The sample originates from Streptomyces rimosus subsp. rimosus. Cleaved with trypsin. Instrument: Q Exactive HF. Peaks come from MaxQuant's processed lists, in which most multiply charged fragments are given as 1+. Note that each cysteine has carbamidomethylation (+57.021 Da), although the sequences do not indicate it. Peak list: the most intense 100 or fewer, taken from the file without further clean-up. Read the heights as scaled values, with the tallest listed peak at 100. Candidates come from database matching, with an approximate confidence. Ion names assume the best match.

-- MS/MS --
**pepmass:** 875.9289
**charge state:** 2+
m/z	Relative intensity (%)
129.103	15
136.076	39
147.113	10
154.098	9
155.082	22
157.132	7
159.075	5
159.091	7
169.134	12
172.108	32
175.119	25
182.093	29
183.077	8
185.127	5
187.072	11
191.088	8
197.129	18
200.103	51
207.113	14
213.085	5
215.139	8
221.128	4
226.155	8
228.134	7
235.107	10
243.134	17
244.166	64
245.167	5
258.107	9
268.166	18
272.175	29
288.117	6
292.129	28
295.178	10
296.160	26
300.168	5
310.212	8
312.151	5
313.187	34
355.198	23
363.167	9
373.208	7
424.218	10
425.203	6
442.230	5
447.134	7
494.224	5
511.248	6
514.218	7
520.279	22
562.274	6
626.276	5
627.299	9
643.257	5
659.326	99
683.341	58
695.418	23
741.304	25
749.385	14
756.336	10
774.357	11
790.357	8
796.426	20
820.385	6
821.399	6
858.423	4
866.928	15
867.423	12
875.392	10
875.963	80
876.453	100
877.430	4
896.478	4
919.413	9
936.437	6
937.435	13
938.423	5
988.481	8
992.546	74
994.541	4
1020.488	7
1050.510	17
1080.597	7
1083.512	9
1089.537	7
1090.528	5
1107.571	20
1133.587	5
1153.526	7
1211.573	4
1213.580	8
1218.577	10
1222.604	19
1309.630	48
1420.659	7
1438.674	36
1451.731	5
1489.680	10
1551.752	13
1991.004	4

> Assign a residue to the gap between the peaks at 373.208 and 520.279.
The observed gap, 147.071, agrees with the residue mass of phenylalanine (F), 147.068.

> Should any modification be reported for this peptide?
None.

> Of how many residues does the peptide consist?
15 amino acid residues.

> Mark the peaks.
* 147.113 = y1 +K
* 244.166 = y2 +P
* 373.208 = y3 +E
* 520.279 = y4 +F
* 683.341 = y5 +Y
* 796.426 = y6 +I
* 992.546 = y8 +PV
* 1107.571 = y9 +D
* 1222.604 = y10 +D
* 1309.630 = y11 +S
* 1438.674 = y12 +E
* 1551.752 = y13 +I
* 200.103 = b2 +QA
* 313.187 = b3 +I
* 442.230 = b4 +E
* 129.103 = y1-H2O
* 226.155 = y2-H2O
* 355.198 = y3-H2O
* 1420.659 = y12-H2O
* 182.093 = b2-H2O
* 183.077 = b2-NH3
* 295.178 = b3-H2O
* 296.160 = b3-NH3
* 424.218 = b4-H2O
* 425.203 = b4-NH3
* 511.248 = b5-H2O
* 626.276 = b6-H2O
* 741.304 = b7-H2O
* 937.435 = b9-H2O
* 1050.510 = b10-H2O
* 1213.580 = b11-H2O
* 1489.680 = b13-H2O
* 172.108 = a2
* 866.928 = p-H2O^2+
* 157.132 = int(AI-CO)
* 169.134 = int(PV-CO)
* 185.127 = int(AI)
* 197.129 = int(PV)
* 213.085 = int(DP)
* 215.139 = int(IE-CO)
* 243.134 = int(IE)
* 310.212 = int(PVI)
* 447.134 = int(ESDD)
* 749.385 = int(PVIYFE)
* 136.076 = Y immonium
* 245.167 = y2 iso1
* 867.423 = p-H2O^2+ iso1

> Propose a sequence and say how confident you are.
QAIESDDPVIYFEPK (confidence 99%)

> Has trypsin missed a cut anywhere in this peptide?
None were missed.

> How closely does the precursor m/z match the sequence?
Error -1.6 ppm vs. calculated m/z 875.9303.

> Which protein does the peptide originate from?
3-methyl-2-oxobutanoate dehydrogenase subunit beta (bkdB3, A0ABY3Z2G3), residues 163 to 177.